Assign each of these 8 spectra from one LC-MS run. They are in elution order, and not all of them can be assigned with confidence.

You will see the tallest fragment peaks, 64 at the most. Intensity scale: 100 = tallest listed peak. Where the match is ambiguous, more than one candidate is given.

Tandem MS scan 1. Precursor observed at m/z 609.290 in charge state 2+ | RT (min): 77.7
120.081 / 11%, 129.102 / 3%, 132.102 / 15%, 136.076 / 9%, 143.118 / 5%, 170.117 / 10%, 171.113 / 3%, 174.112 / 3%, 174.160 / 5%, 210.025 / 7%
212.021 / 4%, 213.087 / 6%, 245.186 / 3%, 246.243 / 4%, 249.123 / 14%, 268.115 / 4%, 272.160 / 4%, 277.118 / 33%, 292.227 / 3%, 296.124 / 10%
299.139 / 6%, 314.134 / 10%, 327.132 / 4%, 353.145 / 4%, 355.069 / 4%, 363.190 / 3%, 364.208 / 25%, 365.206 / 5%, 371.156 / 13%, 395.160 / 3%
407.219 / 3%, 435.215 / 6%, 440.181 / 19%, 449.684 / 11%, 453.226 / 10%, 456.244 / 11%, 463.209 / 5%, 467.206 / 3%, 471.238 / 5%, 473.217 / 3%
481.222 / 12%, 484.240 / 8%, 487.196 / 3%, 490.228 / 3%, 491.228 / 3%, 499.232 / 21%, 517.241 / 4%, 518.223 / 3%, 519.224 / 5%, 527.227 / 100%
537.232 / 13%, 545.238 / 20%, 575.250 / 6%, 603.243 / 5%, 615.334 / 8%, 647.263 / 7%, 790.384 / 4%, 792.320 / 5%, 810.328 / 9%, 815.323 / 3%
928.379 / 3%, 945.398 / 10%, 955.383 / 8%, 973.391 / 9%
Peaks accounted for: [(132.102, "y1"), (245.186, "y2"), (615.334, "y6"), (277.118, "b2"), (440.181, "b3"), (603.243, "b4"), (815.323, "b6"), (973.391, "b8"), (955.383, "b8-18"), (249.123, "a2"), (575.250, "a4"), (945.398, "a8"), (272.160, "TGI internal"), (296.124, "PDT-18 internal"), (314.134, "PDT internal"), (371.156, "PDTG internal"), (484.240, "PDTGI internal"), (120.081, "imm F"), (136.076, "imm Y")]
Rank 1: FEYYPDTGIL
Match confidence: 0.99

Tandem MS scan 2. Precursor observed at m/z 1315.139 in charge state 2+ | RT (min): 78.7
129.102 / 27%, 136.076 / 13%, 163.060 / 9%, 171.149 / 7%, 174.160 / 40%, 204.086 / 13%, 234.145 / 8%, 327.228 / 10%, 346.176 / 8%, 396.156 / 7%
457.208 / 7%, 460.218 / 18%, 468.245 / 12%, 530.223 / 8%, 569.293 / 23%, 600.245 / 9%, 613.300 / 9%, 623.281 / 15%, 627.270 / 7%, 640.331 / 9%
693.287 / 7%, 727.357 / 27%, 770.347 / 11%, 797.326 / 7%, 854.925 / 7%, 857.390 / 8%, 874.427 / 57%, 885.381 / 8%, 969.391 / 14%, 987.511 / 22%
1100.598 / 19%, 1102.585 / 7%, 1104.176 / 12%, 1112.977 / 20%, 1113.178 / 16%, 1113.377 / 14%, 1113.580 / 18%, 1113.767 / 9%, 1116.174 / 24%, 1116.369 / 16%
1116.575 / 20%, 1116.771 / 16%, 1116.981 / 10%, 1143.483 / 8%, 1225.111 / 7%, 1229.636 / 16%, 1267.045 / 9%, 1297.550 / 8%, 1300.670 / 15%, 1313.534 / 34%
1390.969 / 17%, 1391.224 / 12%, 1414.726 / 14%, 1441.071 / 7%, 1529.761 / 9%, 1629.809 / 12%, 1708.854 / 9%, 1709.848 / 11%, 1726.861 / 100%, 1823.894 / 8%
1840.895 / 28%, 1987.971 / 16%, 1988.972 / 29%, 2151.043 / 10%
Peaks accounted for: [(234.145, "y2"), (468.245, "y4"), (569.293, "y5"), (640.331, "y6"), (727.357, "y7"), (874.427, "y8"), (987.511, "y9"), (1100.598, "y10"), (1229.636, "y11"), (1300.670, "y12"), (1414.726, "y13"), (1629.809, "y15"), (1726.861, "y16"), (1840.895, "y17"), (1987.971, "y18"), (2151.043, "y19"), (1708.854, "y16-18"), (1709.848, "y16-17"), (854.925, "y16-18^2+"), (1823.894, "y17-17"), (460.218, "b5-18"), (623.281, "b6-18"), (770.347, "b7-18"), (885.381, "b8-17"), (129.102, "a2"), (627.270, "PTNNAE internal"), (136.076, "imm Y"), (1988.972, "y18 iso1")]
Rank 1: GVASYYFNPTNNAELIFSATSFSK with an M+1 precursor
Match confidence: 0.99

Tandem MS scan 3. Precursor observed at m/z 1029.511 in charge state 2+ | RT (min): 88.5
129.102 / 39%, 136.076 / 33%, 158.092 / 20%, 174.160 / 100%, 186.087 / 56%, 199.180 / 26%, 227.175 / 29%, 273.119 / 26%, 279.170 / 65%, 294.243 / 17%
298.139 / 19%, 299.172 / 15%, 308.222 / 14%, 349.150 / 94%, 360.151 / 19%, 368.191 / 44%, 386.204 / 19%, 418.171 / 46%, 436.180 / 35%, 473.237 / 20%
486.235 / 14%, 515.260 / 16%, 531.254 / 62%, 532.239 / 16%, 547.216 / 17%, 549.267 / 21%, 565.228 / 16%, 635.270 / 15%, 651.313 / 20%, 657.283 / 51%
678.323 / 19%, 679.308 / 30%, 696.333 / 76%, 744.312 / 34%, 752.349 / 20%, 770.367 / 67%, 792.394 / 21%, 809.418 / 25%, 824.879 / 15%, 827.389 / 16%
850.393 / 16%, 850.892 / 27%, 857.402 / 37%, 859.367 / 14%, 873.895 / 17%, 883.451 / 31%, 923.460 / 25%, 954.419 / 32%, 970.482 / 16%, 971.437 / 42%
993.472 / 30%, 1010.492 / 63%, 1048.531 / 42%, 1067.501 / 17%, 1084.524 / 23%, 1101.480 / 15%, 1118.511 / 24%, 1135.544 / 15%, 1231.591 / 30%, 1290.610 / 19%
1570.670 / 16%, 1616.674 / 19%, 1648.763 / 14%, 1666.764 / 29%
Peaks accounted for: [(279.170, "y2"), (1048.531, "y10"), (186.087, "b2"), (349.150, "b3"), (436.180, "b4"), (549.267, "b5"), (696.333, "b6"), (809.418, "b7"), (923.460, "b8"), (1010.492, "b9"), (1666.764, "b16"), (1231.591, "y12-18"), (418.171, "b4-18"), (531.254, "b5-18"), (532.239, "b5-17"), (678.323, "b6-18"), (679.308, "b6-17"), (792.394, "b7-17"), (993.472, "b9-17"), (1648.763, "b16-18"), (158.092, "a2"), (199.180, "II-28 internal"), (227.175, "II internal"), (273.119, "SGQ internal"), (298.139, "PEA internal"), (299.172, "GQI internal"), (360.151, "SSGQ internal"), (386.204, "SGQI internal"), (136.076, "imm Y")]
Rank 1: NAYSLFLNSPEASSGQIIF
Match confidence: 0.99

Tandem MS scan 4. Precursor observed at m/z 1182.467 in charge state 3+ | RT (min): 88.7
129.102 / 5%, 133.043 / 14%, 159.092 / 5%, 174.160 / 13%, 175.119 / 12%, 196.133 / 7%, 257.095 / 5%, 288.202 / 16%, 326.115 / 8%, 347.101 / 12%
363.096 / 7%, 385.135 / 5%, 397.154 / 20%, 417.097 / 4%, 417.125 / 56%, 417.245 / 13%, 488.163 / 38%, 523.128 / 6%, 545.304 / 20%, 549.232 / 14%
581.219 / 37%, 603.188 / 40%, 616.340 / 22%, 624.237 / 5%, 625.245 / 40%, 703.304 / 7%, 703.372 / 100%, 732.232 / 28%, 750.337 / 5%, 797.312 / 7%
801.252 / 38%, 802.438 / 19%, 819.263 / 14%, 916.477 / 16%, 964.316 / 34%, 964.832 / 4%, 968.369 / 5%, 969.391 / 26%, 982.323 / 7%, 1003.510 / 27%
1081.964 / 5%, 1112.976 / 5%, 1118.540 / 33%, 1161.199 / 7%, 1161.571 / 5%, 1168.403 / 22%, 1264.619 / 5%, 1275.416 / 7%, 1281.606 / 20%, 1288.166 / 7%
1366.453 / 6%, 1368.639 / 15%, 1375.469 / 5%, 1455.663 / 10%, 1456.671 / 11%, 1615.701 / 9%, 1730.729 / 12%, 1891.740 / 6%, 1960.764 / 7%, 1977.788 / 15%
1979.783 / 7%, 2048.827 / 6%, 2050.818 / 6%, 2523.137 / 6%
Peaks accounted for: [(175.119, "y1"), (288.202, "y2"), (417.245, "y3"), (545.304, "y4"), (616.340, "y5"), (703.372, "y6"), (802.438, "y7"), (916.477, "y8"), (1003.510, "y9"), (1118.540, "y10"), (1281.606, "y11"), (1368.639, "y12"), (1455.663, "y13"), (1615.701, "y14"), (1730.729, "y15"), (1977.788, "y17"), (2048.827, "y18"), (257.095, "b2"), (417.125, "b3"), (488.163, "b4"), (603.188, "b5"), (732.232, "b6"), (819.263, "b7"), (982.323, "b8"), (1168.403, "b9"), (1960.764, "y17-17"), (801.252, "b7-18"), (964.316, "b8-18"), (347.101, "C(cam)AD internal"), (363.096, "SC(cam)D internal"), (523.128, "SC(cam)DC(cam) internal"), (133.043, "imm C(cam)"), (159.092, "imm W"), (1456.671, "y13 iso1")]
Rank 1: C(pyrocam)LC(cam)ADESYWSELASC(cam)DC(cam)SSYDSNVSAQELR
Match confidence: 0.75
Runners-up: none of these - 0.25

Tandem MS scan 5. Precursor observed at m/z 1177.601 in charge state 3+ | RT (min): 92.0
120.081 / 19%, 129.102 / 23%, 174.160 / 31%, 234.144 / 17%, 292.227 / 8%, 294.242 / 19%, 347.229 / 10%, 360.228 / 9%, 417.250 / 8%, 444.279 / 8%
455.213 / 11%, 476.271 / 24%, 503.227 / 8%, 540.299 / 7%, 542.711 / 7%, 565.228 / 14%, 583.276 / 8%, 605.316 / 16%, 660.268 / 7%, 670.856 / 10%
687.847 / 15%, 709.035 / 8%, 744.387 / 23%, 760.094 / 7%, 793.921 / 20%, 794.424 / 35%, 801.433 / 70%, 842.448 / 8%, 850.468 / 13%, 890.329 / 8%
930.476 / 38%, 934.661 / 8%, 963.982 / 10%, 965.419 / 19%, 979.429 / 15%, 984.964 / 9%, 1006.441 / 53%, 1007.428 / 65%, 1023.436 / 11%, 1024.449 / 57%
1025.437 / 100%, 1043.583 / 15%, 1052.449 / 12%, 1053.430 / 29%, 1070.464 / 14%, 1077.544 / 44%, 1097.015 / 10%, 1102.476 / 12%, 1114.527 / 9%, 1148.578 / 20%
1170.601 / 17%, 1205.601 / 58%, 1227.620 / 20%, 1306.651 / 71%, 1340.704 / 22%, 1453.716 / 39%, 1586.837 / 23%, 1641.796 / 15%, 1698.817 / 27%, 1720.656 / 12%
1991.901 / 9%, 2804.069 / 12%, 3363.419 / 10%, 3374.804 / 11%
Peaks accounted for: [(234.144, "y2"), (347.229, "y3"), (476.271, "y4"), (605.316, "y5"), (801.433, "y7"), (930.476, "y8"), (1077.544, "y9"), (1148.578, "y10"), (1205.601, "y11"), (1306.651, "y12"), (1453.716, "y13"), (1641.796, "y15"), (1698.817, "y16"), (1170.601, "b10"), (1227.620, "b11"), (1340.704, "b12"), (670.856, "b12^2+"), (744.387, "b13^2+"), (1586.837, "b14"), (793.921, "b14^2+"), (850.468, "b15^2+"), (129.102, "y1-18"), (360.228, "IFV internal"), (417.250, "GIFV internal"), (455.213, "EPVE internal"), (120.081, "imm F"), (794.424, "b14^2+ iso1")]
Rank 1: IKENIDENTIGIFVIMGSTFTGAFEPVEEISK with an M+2 precursor
Match confidence: 0.99

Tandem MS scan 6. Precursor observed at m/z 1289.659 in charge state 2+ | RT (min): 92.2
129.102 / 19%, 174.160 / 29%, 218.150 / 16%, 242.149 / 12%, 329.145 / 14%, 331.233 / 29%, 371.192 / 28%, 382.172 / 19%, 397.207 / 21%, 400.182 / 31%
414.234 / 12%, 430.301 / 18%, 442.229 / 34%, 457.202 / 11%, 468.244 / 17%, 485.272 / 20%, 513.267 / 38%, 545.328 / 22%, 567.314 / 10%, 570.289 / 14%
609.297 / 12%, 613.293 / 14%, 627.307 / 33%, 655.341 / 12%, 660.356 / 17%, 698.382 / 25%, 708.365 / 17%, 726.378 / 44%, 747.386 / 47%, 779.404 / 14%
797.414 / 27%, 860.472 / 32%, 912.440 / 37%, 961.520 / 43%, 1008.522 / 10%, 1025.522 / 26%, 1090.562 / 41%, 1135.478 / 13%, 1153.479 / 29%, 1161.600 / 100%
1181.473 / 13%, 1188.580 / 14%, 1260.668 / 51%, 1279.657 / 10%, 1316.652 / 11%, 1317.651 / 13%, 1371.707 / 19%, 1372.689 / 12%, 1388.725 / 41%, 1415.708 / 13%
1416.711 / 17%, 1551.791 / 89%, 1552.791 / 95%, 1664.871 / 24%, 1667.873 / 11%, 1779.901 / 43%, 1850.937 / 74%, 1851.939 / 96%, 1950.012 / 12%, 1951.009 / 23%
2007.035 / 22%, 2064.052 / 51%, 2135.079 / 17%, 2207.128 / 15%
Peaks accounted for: [(218.150, "y2"), (331.233, "y3"), (430.301, "y4"), (545.328, "y5"), (660.356, "y6"), (747.386, "y7"), (860.472, "y8"), (961.520, "y9"), (1090.562, "y10"), (1161.600, "y11"), (1260.668, "y12"), (1388.725, "y13"), (1551.791, "y14"), (1664.871, "y15"), (1779.901, "y16"), (1850.937, "y17"), (1950.012, "y18"), (2007.035, "y19"), (2064.052, "y20"), (2135.079, "y21"), (242.149, "b3"), (371.192, "b4"), (442.229, "b5"), (513.267, "b6"), (570.289, "b7"), (627.307, "b8"), (726.378, "b9"), (797.414, "b10"), (912.440, "b11"), (1025.522, "b12"), (1188.580, "b13"), (1316.652, "b14"), (1415.708, "b15"), (129.102, "y1-18"), (1371.707, "y13-17"), (609.297, "b8-18"), (708.365, "b9-18"), (779.404, "b10-18"), (414.234, "a5"), (485.272, "a6"), (698.382, "a9"), (1279.657, "p-18^2+"), (329.145, "EAAG internal"), (1317.651, "b14 iso1"), (1416.711, "b15 iso1"), (1552.791, "y14 iso1"), (1851.939, "y17 iso1"), (1951.009, "y18 iso1")]
Rank 1: AGIEAAGGVADIYQVAETLSDDVLAK with an M+2 precursor
Match confidence: 0.99

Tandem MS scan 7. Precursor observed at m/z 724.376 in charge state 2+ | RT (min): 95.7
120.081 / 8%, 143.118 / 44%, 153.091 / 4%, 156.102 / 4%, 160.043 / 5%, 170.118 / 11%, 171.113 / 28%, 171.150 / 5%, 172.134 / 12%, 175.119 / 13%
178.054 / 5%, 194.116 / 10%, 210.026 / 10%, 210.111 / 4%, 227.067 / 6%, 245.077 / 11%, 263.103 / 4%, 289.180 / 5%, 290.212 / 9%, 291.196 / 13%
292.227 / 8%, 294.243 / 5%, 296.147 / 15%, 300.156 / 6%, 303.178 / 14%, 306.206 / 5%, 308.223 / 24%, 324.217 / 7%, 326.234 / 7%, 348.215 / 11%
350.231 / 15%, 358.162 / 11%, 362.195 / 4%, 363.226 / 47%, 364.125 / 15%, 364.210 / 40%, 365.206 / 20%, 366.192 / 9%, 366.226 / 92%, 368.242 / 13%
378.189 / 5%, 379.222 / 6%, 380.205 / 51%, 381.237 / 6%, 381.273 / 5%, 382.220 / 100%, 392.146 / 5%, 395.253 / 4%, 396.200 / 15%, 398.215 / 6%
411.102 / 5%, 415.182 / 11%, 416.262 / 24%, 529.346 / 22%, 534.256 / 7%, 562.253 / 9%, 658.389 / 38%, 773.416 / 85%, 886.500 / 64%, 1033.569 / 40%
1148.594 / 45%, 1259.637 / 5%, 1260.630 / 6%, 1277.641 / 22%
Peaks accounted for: [(175.119, "y1"), (303.178, "y2"), (416.262, "y3"), (529.346, "y4"), (658.389, "y5"), (773.416, "y6"), (886.500, "y7"), (1033.569, "y8"), (1148.594, "y9"), (1277.641, "y10"), (171.113, "b2"), (300.156, "b3"), (415.182, "b4"), (562.253, "b5"), (1259.637, "y10-18"), (143.118, "a2"), (534.256, "a5"), (227.067, "ED-18 internal"), (245.077, "ED internal"), (263.103, "DF internal"), (358.162, "LED internal"), (392.146, "EDF internal"), (120.081, "imm F"), (1260.630, "y10-18 iso1")]
Rank 1: GLEDFLDELLQR
Match confidence: 0.99

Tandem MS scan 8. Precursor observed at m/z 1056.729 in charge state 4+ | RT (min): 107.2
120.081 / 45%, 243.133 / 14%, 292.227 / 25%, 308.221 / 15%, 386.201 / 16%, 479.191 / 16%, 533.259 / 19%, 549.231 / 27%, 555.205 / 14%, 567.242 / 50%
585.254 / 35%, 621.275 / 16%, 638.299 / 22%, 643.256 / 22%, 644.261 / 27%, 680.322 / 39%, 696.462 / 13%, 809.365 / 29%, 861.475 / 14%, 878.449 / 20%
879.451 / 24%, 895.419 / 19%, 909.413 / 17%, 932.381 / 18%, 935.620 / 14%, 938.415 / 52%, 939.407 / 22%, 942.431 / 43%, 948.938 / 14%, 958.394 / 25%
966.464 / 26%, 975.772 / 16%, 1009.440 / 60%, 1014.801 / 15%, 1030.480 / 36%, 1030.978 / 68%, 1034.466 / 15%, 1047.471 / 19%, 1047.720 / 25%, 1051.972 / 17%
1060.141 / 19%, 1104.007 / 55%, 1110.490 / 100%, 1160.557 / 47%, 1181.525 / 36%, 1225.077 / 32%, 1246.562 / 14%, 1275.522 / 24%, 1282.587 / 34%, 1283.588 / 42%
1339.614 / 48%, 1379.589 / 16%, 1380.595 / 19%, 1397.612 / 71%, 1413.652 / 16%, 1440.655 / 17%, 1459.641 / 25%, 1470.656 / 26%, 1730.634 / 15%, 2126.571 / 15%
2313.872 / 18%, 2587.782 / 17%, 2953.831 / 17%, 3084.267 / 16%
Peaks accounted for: [(533.259, "y4"), (680.322, "y5"), (809.365, "y6"), (938.415, "y7"), (1009.440, "y8"), (1110.490, "y9"), (1181.525, "y10"), (1282.587, "y11"), (1397.612, "y12"), (932.381, "b8"), (1275.522, "b11"), (1459.641, "b13"), (909.413, "b16^2+"), (1030.480, "b18^2+"), (1104.007, "b19^2+"), (1160.557, "b20^2+"), (1225.077, "b21^2+"), (1339.614, "b23^2+"), (942.431, "b24^3+"), (1470.656, "b25^2+"), (386.201, "y3-18"), (1379.589, "y12-18"), (1380.595, "y12-17"), (1051.972, "p-17^4+"), (243.133, "LE internal"), (120.081, "imm F"), (1030.978, "b18^2+ iso1"), (1283.588, "y11 iso1")]
Rank 1: LDDDDKETLDDAIKETLEFIEDNFDTATAEEFEEQK with an M+2 precursor
Match confidence: 0.99

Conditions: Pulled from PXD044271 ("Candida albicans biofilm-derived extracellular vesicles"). Organism(s): Candida albicans. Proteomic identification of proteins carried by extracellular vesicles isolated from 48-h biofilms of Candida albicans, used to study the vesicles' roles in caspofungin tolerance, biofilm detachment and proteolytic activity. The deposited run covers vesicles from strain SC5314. Sample conditions: strain: SC5314; material: biofilm-derived extracellular vesicles; medium: RPMI 1640 with HEPES; time: 48 h biofilm growth. Digested with trypsin. Source instrument: Q Exactive HF.